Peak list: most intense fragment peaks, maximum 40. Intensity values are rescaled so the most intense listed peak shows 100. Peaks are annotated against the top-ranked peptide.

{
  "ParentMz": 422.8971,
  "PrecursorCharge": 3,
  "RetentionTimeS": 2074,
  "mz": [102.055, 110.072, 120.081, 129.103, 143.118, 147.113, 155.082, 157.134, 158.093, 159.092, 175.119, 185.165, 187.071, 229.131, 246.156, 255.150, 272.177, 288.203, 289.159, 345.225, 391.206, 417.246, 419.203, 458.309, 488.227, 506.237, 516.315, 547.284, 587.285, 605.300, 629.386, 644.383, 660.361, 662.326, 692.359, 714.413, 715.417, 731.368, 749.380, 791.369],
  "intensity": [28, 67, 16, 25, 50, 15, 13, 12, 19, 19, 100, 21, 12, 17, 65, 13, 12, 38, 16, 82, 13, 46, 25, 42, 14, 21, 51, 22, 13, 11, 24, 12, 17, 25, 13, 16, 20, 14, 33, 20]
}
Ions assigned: a1 at 102.06, H immonium at 110.07, y1-17 at 158.09, y1 at 175.12, b2 at 187.07, y2-17 at 229.13, y2 at 246.16, y3 at 345.23, b4-18 at 419.20, y4 at 458.31, b5-18 at 506.24, b6-18 at 605.30, b7-18 at 662.33, b8-18 at 791.37
Best candidate: EGIHSVGELVAR (very likely, 90%)
Calculated monoisotopic mass: 1265.6728 Da; Precursor mass error: -2.6 ppm; Matched intensity: 49%; From protein: DNA-directed RNA polymerase subunit alpha (rpoA, A0ABY6IA33); Taxon: Streptomyces peucetius; Observed mass: 1265.669 Da

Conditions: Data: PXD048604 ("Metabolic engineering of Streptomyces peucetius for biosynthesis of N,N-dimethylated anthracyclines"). Organism(s): Streptomyces peucetius subsp. caesius. The proteins underwent trypsin digestion. Data were collected with HCD fragmentation on Q Exactive HF.